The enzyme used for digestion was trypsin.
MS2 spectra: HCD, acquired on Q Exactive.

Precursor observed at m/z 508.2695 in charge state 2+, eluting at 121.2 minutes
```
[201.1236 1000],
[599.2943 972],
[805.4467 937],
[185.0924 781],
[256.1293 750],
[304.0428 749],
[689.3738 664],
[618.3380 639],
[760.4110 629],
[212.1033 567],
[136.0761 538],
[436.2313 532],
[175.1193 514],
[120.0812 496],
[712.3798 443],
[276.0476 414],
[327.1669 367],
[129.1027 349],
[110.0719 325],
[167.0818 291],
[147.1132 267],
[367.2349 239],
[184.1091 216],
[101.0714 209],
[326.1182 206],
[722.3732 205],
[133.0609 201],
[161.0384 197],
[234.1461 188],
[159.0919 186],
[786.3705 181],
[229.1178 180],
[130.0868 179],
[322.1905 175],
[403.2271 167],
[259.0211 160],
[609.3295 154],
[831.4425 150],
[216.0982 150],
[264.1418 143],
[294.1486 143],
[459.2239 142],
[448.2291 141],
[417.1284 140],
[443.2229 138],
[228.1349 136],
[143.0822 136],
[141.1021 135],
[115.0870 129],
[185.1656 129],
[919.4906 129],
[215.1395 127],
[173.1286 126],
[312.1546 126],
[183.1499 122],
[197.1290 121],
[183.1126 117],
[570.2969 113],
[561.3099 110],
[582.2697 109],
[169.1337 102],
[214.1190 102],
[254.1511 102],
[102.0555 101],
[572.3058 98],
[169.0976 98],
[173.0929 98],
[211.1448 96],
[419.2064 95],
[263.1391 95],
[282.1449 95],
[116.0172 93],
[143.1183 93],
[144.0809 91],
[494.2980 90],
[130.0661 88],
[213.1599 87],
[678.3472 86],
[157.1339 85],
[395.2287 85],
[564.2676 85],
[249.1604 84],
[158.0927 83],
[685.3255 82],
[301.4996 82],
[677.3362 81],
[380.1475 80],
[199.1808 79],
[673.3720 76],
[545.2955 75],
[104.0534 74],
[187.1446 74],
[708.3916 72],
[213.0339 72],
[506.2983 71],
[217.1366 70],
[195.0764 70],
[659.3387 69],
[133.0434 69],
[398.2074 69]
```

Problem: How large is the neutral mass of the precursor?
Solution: Mass (neutral) 1014.524 Da, computed as (m/z − 1.00728) × 2.

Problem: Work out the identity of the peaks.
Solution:
y1 +R	175.1193
y3 +SW	448.2291
y4 +L	561.3099
y5 +G	618.3380
y6 +A	689.3738
y7 +A	760.4110
y8 +A	831.4425
b2 +[+42.0106]-AA	185.0924
b3 +A	256.1293
b4 +A	327.1669
b5 +A	398.2074
y1-NH3	158.0927
b2-H2O	167.0818
a3	228.1349
int(AAA)	214.1190
W immonium	159.0919

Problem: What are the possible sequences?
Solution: [+42.0106]-AAAAAGLSWR
Assignment confidence: confident

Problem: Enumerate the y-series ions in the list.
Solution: y1, y3, y4, y5, y6, y7 and y8.

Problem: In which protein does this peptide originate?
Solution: Host cell factor 1 (HCFC2, A0A8V0YF01, Gallus gallus), residues 2 to 11.